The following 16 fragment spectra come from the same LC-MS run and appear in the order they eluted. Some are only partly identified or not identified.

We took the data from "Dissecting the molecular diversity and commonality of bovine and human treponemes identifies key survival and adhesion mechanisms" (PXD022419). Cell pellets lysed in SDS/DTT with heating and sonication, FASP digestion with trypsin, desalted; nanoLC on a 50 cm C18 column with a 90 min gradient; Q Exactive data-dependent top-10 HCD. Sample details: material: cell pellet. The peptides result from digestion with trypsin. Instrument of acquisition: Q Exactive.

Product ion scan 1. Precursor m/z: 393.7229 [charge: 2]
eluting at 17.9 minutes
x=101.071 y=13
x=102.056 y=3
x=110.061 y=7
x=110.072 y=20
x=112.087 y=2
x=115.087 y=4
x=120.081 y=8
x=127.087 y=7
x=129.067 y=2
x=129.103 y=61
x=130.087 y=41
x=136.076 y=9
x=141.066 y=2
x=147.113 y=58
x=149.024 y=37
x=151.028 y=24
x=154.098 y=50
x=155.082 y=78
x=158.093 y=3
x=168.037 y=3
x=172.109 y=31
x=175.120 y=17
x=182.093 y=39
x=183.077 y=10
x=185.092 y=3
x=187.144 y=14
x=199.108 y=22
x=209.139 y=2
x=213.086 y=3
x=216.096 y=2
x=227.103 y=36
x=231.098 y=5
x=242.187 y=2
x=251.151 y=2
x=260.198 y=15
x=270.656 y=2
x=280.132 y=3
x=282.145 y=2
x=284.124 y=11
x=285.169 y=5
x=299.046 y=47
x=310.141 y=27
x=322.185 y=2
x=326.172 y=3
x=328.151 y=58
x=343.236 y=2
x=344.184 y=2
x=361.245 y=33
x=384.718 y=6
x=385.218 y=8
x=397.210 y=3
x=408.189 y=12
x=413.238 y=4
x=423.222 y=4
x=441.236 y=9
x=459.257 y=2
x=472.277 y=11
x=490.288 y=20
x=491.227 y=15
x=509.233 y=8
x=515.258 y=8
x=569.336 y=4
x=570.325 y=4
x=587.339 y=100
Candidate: QAPETLK (fairly high)
Calculated monoisotopic mass: 785.4283 Da; Protein match: 4Fe-4S ferredoxin-type domain-containing protein (HMPREF9195_02062, A0AA87TFS3); Neutral mass: 785.431 Da
Identified fragments: a1 101.071 | imm E 102.056 | y1-18 129.103 | y1-17 130.087 | y1 147.113 | a2 172.109 | b2-18 182.093 | b2-17 183.077 | y2-18 242.187 | y2 260.198 | b3-17 280.132 | y5-18(2+) 285.169 | int(PET-18) 310.141 | int(ETL-18) 326.172 | int(PET) 328.151 | y3-18 343.236 | int(ETL) 344.184 | y3 361.245 | precursor-18(2+) 384.718 | b4-18 408.189 | int(PETL) 441.236 | y4-18 472.277 | y4 490.288 | b5-18 509.233 | y5-18 569.336 | y5 587.339

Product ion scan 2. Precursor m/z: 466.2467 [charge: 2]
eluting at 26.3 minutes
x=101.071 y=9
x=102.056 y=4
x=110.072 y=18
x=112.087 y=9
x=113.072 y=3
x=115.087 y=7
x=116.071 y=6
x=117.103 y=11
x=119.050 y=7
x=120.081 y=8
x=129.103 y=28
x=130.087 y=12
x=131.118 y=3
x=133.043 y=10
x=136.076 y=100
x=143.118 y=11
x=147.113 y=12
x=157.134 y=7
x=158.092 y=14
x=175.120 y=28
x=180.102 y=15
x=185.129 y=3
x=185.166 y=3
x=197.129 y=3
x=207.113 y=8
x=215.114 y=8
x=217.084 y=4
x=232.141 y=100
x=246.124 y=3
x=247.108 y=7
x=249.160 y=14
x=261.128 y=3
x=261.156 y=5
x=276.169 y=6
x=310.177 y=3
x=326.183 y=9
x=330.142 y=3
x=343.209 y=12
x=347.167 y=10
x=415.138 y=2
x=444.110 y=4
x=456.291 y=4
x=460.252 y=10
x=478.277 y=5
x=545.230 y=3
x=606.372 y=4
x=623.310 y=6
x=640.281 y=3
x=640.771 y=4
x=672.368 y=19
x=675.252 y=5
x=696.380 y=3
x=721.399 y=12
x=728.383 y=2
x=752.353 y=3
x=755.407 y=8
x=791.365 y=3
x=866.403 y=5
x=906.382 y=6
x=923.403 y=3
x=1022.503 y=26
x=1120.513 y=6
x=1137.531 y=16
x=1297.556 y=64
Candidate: unassigned
Neutral mass: 930.479 Da

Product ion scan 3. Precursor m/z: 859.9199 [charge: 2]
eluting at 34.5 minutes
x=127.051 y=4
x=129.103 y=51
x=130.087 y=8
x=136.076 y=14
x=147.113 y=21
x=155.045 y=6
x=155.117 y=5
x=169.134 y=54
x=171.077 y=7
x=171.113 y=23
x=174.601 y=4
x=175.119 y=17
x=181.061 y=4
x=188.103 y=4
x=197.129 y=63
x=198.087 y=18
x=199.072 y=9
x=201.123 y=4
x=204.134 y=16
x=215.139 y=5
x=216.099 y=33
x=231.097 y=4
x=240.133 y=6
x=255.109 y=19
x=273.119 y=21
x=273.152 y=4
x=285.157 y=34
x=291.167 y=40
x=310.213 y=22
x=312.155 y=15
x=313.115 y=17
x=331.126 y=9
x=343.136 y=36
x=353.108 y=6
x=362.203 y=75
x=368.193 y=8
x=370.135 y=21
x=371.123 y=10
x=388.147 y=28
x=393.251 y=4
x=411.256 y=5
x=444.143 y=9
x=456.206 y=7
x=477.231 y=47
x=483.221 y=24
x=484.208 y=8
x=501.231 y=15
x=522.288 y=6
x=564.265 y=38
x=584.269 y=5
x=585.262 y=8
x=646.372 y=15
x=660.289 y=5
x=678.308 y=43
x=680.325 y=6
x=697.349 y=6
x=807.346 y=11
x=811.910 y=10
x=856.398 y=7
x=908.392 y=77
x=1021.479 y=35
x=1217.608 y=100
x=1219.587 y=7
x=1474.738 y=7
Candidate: no reliable match
Neutral mass: 1717.825 Da

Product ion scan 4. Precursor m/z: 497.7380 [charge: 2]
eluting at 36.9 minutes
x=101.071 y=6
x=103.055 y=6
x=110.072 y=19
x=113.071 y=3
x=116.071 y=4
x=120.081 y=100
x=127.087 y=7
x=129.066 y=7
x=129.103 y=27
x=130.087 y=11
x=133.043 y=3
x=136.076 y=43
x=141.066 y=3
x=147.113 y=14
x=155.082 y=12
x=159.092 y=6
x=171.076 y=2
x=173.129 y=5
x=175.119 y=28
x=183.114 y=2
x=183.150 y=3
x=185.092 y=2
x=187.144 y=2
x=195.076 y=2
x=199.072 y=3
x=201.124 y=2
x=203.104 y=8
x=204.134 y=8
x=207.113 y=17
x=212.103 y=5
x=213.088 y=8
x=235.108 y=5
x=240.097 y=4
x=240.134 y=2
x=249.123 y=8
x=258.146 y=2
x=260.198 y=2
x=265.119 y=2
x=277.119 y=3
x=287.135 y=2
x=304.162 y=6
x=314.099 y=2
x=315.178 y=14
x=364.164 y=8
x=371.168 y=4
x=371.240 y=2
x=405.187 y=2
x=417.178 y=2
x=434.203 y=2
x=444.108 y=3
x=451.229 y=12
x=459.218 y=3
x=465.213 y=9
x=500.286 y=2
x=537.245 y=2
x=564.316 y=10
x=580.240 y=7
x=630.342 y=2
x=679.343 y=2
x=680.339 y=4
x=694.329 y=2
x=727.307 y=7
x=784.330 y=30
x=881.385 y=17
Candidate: no confident match
Neutral mass: 993.461 Da

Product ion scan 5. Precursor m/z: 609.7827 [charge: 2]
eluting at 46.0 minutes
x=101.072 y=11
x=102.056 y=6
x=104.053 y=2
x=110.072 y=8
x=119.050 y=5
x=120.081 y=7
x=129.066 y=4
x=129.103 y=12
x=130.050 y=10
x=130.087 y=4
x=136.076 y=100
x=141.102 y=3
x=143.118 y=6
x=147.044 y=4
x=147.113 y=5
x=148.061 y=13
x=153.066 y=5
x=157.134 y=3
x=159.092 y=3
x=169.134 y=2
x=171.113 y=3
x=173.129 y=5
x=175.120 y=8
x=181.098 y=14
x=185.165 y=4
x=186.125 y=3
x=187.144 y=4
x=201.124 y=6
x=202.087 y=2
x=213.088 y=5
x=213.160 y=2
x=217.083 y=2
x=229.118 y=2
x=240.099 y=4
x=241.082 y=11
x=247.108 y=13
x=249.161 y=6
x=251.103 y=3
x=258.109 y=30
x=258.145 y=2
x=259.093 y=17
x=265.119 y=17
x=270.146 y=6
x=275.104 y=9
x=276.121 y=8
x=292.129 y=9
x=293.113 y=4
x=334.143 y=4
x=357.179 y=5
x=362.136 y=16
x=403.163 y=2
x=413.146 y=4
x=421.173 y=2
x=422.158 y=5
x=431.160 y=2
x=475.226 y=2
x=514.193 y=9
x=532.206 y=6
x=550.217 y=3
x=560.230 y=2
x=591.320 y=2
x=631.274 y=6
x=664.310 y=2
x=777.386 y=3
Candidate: EYSSTVIYQE (low)
Neutral mass: 1217.551 Da
Identified fragments: imm Q 101.072 | a1 102.056 | y1-18 130.050 | imm Y 136.076 | y1 148.061 | int(TV-28) 173.129 | int(VI-28) 185.165 | int(TV) 201.124 | int(VI) 213.160 | int(YS) 251.103 | y2-18 258.109 | y2-17 259.093 | a2 265.119 | b2-18 275.104 | y2 276.121 | int(YQ) 292.129 | b2 293.113 | b3-18 362.136 | y3-18 421.173 | y3-17 422.158 | b5-18 550.217

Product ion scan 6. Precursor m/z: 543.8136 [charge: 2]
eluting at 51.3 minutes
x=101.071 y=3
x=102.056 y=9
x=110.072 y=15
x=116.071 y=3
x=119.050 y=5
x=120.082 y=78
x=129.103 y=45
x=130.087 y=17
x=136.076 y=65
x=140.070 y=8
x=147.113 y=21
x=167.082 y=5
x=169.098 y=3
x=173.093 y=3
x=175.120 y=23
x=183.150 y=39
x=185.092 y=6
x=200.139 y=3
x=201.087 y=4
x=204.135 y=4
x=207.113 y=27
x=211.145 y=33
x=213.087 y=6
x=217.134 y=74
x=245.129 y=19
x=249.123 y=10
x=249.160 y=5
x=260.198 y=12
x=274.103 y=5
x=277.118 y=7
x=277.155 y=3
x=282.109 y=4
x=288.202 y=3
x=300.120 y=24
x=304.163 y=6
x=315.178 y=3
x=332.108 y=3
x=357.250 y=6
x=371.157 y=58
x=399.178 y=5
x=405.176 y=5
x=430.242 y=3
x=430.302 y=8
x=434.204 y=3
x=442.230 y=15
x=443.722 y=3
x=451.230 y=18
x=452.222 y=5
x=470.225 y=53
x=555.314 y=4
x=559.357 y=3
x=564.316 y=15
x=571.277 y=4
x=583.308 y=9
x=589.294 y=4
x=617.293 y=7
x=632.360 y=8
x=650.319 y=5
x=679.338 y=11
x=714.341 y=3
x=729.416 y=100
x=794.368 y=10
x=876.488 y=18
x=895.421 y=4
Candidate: LPFPSDAVIK (fairly high)
Calculated monoisotopic mass: 1085.6121 Da; Protein match: VWFA domain-containing protein (HMPREF9195_01818, A0AA87NQQ6); Neutral mass: 1085.613 Da
Identified fragments: imm F 120.082 | y1-18 129.103 | y1-17 130.087 | y1 147.113 | a2 183.150 | b2 211.145 | y2 260.198 | int(SDA) 274.103 | int(PSD-18) 282.109 | int(PSD) 300.120 | int(PSDA) 371.157 | y4 430.302 | int(PSDAV) 470.225 | int(PSDAVI) 583.308 | y6 632.360 | y7 729.416 | y8 876.488

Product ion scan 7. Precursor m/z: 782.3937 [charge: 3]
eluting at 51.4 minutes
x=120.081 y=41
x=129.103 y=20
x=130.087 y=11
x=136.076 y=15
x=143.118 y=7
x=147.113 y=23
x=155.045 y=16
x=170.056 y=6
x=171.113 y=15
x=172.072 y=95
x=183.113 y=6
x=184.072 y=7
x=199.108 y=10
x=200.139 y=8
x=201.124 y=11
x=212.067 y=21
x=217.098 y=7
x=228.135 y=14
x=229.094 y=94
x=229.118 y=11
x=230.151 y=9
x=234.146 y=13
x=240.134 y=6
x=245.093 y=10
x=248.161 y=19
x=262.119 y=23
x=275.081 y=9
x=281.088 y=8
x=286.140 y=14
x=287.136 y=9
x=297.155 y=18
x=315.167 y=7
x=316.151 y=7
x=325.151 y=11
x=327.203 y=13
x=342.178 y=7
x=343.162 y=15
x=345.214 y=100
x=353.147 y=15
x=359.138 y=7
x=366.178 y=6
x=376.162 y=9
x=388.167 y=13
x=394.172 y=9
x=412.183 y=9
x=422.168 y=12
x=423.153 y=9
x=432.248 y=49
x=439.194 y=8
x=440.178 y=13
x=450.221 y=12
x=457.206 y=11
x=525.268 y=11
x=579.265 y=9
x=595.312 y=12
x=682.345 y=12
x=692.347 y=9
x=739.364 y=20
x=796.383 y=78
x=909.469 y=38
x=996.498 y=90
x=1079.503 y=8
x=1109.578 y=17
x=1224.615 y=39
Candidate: unidentified
Neutral mass: 2344.159 Da

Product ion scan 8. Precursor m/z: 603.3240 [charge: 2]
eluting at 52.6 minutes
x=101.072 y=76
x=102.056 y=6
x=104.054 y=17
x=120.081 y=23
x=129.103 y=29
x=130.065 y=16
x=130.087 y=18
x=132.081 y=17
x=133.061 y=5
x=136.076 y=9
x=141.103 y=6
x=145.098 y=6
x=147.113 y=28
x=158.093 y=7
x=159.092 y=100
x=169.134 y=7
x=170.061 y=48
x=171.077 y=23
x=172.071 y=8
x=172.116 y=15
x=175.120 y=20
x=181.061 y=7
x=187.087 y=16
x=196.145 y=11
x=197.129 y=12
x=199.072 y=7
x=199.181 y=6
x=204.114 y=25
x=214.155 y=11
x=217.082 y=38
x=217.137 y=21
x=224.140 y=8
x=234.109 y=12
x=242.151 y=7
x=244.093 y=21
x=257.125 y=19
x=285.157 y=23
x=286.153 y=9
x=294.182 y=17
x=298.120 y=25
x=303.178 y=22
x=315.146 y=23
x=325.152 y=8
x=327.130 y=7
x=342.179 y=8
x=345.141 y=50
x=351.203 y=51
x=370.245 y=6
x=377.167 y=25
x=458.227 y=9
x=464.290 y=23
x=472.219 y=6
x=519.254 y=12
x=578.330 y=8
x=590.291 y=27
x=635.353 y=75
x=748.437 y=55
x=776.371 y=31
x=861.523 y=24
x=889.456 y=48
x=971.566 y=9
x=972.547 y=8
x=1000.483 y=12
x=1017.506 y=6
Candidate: no peptide assigned
Neutral mass: 1204.633 Da
Part of the spectrum fits: TDQLIGNIGFK (2+), giving y1 147.113 | b2 217.082 | y2 294.182 | b3 345.141 | y3 351.203 | b4 458.227 | y4 464.290 | y5 578.330 | y6 635.353 | y7 748.437 | y8 861.523

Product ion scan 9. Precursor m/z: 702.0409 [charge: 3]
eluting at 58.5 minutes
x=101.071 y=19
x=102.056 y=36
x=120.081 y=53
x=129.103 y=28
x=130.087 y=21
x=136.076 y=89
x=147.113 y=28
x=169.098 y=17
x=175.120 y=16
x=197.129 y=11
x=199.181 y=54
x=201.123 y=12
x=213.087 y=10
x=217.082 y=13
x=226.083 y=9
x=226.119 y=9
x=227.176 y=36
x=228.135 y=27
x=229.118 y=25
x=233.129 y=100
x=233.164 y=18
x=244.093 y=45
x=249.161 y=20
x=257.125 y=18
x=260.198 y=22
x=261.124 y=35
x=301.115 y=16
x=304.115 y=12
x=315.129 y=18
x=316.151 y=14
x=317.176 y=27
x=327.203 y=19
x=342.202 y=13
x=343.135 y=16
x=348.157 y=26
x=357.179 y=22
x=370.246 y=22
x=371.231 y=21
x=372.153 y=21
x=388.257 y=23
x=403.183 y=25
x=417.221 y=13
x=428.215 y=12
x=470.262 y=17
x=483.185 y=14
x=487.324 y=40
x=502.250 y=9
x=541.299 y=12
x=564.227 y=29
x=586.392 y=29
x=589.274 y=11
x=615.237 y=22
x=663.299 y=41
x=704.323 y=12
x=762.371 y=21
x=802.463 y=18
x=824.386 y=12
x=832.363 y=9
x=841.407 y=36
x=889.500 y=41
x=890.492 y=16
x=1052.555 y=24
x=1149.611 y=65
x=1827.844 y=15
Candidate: no peptide assigned
Neutral mass: 2103.101 Da
Part of the spectrum fits: LLDQAGNELPYSSEVVQIK (3+), giving y1 147.113 | b2 227.176 | y2 260.198 | b3 342.202 | y3 388.257 | b4 470.262 | y4 487.324 | b5 541.299 | y5 586.392 | y7 802.463 | b8 841.407 | y8 889.500 | y10 1149.611

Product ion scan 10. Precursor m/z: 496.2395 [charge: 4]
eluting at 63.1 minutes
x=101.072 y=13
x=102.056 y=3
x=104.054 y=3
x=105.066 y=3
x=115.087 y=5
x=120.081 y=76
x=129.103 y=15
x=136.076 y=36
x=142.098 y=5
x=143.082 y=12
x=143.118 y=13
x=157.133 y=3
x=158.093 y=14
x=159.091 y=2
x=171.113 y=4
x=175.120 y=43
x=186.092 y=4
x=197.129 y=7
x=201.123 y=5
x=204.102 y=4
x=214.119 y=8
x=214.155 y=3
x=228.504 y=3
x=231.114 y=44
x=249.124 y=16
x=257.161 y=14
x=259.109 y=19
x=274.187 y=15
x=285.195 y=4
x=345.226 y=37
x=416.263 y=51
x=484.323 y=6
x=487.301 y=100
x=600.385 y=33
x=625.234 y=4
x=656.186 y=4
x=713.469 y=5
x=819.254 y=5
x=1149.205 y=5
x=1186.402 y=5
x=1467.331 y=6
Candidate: no peptide assigned
Neutral mass: 1980.929 Da

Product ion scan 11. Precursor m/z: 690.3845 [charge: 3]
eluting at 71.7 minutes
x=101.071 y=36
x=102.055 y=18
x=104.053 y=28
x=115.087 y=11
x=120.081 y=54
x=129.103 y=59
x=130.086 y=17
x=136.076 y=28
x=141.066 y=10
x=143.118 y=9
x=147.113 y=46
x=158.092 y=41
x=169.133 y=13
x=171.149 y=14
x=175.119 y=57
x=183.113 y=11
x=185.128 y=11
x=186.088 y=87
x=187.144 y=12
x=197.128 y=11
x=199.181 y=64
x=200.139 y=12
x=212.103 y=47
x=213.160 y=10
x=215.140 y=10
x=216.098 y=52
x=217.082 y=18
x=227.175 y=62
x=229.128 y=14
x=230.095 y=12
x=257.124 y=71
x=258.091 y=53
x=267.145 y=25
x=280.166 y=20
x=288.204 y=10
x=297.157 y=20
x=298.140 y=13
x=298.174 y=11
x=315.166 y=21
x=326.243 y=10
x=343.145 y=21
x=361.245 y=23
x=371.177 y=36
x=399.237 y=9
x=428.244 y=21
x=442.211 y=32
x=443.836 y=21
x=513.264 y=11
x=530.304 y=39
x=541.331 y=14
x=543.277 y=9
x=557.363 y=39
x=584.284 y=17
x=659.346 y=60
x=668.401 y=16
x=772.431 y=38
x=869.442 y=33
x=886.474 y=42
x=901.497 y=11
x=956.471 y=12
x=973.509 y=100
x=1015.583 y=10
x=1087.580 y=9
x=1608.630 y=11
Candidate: none found
Neutral mass: 2068.132 Da
Part of the spectrum fits: ILVSQVPGGMLSNLENQLR (3+), giving y1 175.119 | b2 227.175 | y2 288.204 | b3 326.243 | y4 530.304 | b5 541.331 | y5 659.346 | y6 772.431 | y7 886.474 | y8 973.509

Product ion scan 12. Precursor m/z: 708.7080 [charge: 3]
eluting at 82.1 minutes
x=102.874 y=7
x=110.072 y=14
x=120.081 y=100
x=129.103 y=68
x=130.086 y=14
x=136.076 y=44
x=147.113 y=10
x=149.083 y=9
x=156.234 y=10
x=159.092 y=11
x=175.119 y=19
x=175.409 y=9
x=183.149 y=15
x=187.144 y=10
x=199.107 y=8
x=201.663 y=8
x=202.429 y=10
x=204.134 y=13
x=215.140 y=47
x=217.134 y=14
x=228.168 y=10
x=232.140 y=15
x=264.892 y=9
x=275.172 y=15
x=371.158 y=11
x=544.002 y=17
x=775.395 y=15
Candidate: no confident match
Neutral mass: 2123.102 Da

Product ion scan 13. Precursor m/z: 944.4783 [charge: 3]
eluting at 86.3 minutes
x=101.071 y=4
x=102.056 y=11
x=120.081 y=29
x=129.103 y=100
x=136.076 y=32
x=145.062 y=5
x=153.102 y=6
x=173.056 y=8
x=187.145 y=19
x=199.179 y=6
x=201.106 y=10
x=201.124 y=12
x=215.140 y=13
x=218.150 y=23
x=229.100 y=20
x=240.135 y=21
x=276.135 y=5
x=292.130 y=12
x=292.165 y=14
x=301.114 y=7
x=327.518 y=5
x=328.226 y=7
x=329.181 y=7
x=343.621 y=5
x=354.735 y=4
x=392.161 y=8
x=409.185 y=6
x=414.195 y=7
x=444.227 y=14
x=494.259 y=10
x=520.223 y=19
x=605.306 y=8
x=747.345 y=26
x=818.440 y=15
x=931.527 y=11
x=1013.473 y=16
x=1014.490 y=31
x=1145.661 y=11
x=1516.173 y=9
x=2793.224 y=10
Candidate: YKIEGNILTLLDGATDTPMYQFEKA (fairly high)
Calculated monoisotopic mass: 2830.4099 Da; Protein match: DUF5640 domain-containing protein (HMPREF9195_00662, A0AA87TFX7); Neutral mass: 2830.413 Da
Identified fragments: imm Q 101.071 | imm E 102.056 | imm F 120.081 | imm Y 136.076 | y2-17 201.124 | y2 218.150 | b2 292.165 | int(EGN) 301.114 | y3-18 329.181 | int(PMY) 392.161 | int(IEGN) 414.195 | y4 494.259 | int(PMYQ) 520.223 | b7 818.440 | b8 931.527 | y8 1013.473 | b10 1145.661

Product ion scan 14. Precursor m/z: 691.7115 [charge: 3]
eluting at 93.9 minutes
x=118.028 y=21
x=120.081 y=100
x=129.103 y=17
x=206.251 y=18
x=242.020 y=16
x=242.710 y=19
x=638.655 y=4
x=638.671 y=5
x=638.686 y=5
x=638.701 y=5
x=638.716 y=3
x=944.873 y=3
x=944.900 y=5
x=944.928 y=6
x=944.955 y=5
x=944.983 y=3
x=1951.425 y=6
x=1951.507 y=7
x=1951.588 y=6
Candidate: no confident match
Neutral mass: 2072.113 Da

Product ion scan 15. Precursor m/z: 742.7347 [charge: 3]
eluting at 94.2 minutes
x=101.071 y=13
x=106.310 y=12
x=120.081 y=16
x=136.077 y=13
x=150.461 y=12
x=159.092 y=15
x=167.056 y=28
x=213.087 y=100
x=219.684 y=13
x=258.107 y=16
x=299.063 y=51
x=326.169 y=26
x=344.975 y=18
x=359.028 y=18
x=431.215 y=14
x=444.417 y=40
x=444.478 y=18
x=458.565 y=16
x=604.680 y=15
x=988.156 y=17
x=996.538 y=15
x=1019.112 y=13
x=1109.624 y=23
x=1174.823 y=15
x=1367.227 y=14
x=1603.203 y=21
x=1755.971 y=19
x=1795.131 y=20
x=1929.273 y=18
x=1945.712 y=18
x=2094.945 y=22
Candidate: VRQELEQLIANMSAVLPDLS (low)
Neutral mass: 2225.182 Da
Identified fragments: imm Q 101.071 | b2-17(2+) 120.081 | y4 431.215 | b8 996.538 | b9 1109.624

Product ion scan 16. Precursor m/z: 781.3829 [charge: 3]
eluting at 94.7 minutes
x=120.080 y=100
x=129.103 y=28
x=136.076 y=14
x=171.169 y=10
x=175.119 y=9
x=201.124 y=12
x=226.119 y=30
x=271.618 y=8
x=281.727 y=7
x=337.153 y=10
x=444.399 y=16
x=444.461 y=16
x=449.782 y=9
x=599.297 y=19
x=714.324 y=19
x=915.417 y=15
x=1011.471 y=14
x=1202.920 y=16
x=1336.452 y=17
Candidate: none found
Neutral mass: 2341.127 Da